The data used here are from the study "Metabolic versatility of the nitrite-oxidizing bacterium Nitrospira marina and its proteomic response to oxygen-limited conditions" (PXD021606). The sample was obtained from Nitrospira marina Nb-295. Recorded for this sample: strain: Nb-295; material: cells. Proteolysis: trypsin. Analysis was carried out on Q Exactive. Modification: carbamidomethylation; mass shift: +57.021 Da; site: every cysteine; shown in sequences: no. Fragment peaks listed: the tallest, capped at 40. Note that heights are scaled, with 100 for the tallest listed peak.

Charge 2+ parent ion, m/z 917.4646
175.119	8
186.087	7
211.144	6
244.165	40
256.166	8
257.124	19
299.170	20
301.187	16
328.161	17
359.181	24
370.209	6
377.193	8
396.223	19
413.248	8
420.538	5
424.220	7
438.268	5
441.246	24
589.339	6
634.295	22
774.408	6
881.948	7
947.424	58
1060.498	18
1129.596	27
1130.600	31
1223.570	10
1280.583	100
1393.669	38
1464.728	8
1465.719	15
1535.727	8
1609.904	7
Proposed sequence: IGQAAIGYIPTDQEW(+15.99)R
Est. probability: 90%
Modifications: oxidation on W15 | Chemical formula: C82H124N22O26 | Precursor error: +4.9 ppm | Matched intensity: 71% | Protein match: Nitrite oxidoreductase beta subunit (nxrB, U6BKS5) | Measured neutral mass: 1832.915 Da
Interpreted peaks: 175.12: y1 | 186.09: GQ internal | 211.14: IP internal | 256.17: AAI internal | 257.12: GQA internal | 299.17: b3 | 328.16: GQAA internal | 359.18: y2-18 | 370.21: b4 | 377.19: y2 | 413.25: a5 | 424.22: b5-17 | 441.25: b5 | 634.30: y4 | 774.41: b8 | 947.42: y7 | 1060.50: y8 | 1223.57: y9 | 1280.58: y10 | 1393.67: y11 | 1464.73: y12 | 1535.73: y13